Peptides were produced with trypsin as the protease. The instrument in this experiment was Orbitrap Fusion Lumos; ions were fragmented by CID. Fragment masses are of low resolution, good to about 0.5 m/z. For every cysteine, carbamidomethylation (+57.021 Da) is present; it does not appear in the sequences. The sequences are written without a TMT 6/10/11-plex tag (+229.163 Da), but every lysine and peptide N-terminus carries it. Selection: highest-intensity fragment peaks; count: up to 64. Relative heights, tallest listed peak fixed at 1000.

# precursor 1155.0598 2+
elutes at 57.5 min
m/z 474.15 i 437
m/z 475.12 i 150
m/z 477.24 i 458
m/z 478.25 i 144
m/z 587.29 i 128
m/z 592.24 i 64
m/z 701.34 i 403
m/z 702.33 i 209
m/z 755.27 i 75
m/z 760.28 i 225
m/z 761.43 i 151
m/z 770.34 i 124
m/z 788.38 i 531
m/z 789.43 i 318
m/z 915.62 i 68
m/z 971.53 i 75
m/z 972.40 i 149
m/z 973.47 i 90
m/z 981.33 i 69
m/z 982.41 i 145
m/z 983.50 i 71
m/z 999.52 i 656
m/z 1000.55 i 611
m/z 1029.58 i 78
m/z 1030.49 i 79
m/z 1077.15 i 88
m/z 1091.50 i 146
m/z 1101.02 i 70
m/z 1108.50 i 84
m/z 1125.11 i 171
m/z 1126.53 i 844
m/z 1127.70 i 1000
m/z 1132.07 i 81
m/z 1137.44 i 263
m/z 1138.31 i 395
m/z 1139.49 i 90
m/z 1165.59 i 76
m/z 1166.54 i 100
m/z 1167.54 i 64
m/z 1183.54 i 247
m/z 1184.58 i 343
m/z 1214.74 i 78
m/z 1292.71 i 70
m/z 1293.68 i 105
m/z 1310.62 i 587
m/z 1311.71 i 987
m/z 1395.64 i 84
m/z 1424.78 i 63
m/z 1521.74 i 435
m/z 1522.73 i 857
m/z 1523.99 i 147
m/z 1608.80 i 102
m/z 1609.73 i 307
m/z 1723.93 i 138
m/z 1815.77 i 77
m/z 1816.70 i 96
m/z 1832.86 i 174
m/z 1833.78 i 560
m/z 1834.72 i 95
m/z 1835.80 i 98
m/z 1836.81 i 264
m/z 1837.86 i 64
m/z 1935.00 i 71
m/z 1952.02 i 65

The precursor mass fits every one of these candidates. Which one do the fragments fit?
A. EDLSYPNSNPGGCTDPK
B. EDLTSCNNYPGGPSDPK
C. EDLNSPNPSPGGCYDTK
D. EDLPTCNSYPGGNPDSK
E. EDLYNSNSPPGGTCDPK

The answer is C, EDLNSPNPSPGGCYDTK.

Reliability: almost certain
Assignments:
  474.15 b2
  475.12 b2 M+1
  477.24 y2
  478.25 y2 M+1
  587.29 b3
  592.24 y3
  701.34 b4
  702.33 b4 M+1
  755.27 y4
  770.34 b5-18
  788.38 b5
  789.43 b5 M+1
  915.62 y5
  971.53 a7
  972.40 y6
  973.47 y6 M+1
  981.33 b7-18
  982.41 b7-17
  983.50 b7-17 M+1
  999.52 b7
  1029.58 y7
  1108.50 y8-18
  1126.53 y8
  1165.59 b9-18
  1166.54 b9-17
  1167.54 b9-17 M+1
  1183.54 b9
  1292.71 y10-18
  1293.68 y10-17
  1310.62 y10
  1424.78 y11
  1521.74 y12
  1608.80 y13
  1815.77 b15-17
  1816.70 b15-17 M+1
  1832.86 b15